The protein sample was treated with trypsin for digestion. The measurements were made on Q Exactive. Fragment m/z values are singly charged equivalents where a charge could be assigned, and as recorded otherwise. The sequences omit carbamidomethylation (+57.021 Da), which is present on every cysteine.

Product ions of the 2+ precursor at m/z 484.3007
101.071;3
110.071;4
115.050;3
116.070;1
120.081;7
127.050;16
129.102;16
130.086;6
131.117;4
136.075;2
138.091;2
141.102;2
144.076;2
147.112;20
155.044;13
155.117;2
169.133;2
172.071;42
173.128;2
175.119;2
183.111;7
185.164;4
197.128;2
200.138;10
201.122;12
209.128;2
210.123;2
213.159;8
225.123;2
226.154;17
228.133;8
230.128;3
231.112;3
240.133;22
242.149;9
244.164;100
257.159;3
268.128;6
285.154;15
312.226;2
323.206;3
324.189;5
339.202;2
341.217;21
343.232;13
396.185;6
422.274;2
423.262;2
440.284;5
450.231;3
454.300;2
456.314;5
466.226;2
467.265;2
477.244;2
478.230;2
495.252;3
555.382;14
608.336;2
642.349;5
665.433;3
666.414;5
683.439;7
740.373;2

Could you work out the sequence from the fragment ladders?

The precursor has m/z 484.3007 and charge 2+, which gives a neutral mass of 966.587 Da.

y fragments, read from the C-terminus, starting with one water and one proton (19.018):
y1 147.112: +128.094 = K
y2 244.164: +97.052 = P
y3 343.232: +99.068 = V
y4 456.314: +113.082 = L/I
y5 555.382: +99.068 = V
y6 683.439: +128.057 = Q
Delta (MH+ - last y): 284.16 = a gap that could be Q + R

Series: b; read from: N-terminus; start: a proton (1.007):
b2 172.071: +171.064 = a gap that could be G + N
b3 285.154: +113.083 = L/I

Reading, N- to C-terminus: [gap 171.064]LQVLVPK (unresolved stretches are given as masses). I and L are not distinguished.

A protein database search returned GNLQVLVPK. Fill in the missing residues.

171.064: GN, 171.064 by calculation
Total: 966.586 Da calculated, 966.587 Da from the precursor.

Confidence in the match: 99%
Assignments:
101.071: immonium Q
129.102: y1-H2O
130.086: y1-NH3
144.076: a2
147.112: y1
155.044: b2-NH3
169.133: int. VP-CO
172.071: b2
185.164: int. VL-CO
197.128: int. VP
200.138: int. NL-CO
213.159: int. VL
226.154: y2-H2O
228.133: int. NL
242.149: int. LQ
244.164: y2
257.159: a3
268.128: b3-NH3
285.154: b3
312.226: int. VLV
341.217: int. LQV
343.232: y3
396.185: b4-NH3
440.284: int. QVLV
454.300: int. LQVL
456.314: y4
495.252: b5-NH3
555.382: y5
608.336: b6-NH3
666.414: y6-NH3
683.439: y6